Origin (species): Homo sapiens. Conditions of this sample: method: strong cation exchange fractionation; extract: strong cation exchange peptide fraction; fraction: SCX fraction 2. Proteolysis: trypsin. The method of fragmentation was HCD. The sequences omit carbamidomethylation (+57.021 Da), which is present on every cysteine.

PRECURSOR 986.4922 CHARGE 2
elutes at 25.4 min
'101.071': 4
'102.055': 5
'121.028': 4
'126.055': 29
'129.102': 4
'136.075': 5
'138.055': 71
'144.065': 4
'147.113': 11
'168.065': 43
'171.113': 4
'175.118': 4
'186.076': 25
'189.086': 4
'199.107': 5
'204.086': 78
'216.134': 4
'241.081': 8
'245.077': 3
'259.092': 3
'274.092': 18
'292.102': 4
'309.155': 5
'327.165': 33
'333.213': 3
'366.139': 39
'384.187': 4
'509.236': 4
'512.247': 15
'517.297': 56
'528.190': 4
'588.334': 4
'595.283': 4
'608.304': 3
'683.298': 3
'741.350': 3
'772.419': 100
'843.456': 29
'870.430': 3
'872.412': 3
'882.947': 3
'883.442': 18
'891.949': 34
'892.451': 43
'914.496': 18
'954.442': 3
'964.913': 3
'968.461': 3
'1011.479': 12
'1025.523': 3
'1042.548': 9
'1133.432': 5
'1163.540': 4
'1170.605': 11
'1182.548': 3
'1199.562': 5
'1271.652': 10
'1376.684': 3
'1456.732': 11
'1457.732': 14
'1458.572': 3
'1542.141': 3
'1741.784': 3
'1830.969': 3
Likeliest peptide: STPTQGQTQQAAPSAPSSVK via the M+1 peak (good)
Chemical formula: C81H135N25O32; Bonds covered: 12 of 19; From protein: Protein sidekick-2 (SDK2, Q58EX2); Position in protein: 1712-1731; Precursor neutral mass: 1970.970 Da (M+1 peak); Order not fixed by the main ion series: S1-T2, P3-Q5, G6-Q7, P13-S14, P16-S17, S18-V19
Assigned peaks:
'101.071': 4 [immonium Q]
'102.055': 5 [none]
'121.028': 4 [none]
'126.055': 29 [none]
'129.102': 4 [y1-H2O]
'136.075': 5 [none]
'138.055': 71 [none]
'144.065': 4 [none]
'147.113': 11 [y1]
'168.065': 43 [none]
'171.113': 4 [none]
'175.118': 4 [none]
'186.076': 25 [none]
'189.086': 4 [b2]
'199.107': 5 [none]
'204.086': 78 [none]
'216.134': 4 [none]
'241.081': 8 [none]
'245.077': 3 [none]
'259.092': 3 [none]
'274.092': 18 [none]
'292.102': 4 [none]
'309.155': 5 [internal PTQ-H2O]
'327.165': 33 [internal PTQ]
'333.213': 3 [y3]
'366.139': 39 [none]
'384.187': 4 [internal PTQG]
'509.236': 4 [none]
'512.247': 15 [internal PTQGQ]
'517.297': 56 [y5]
'528.190': 4 [none]
'588.334': 4 [y6]
'595.283': 4 [none]
'608.304': 3 [none]
'683.298': 3 [b7-NH3]
'741.350': 3 [none]
'772.419': 100 [y8]
'843.456': 29 [y9]
'870.430': 3 [none]
'872.412': 3 [none]
'882.947': 3 [y18-H2O++]
'883.442': 18 [y18-NH3++]
'891.949': 34 [y18++]
'892.451': 43 [y18++ iso1]
'914.496': 18 [y10]
'954.442': 3 [none]
'964.913': 3 [none]
'968.461': 3 [none]
'1011.479': 12 [none]
'1025.523': 3 [y11-NH3]
'1042.548': 9 [y11]
'1133.432': 5 [none]
'1163.540': 4 [none]
'1170.605': 11 [y12]
'1182.548': 3 [none]
'1199.562': 5 [b12]
'1271.652': 10 [y13]
'1376.684': 3 [none]
'1456.732': 11 [y15]
'1457.732': 14 [y15 iso1]
'1458.572': 3 [none]
'1542.141': 3 [none]
'1741.784': 3 [none]
'1830.969': 3 [none]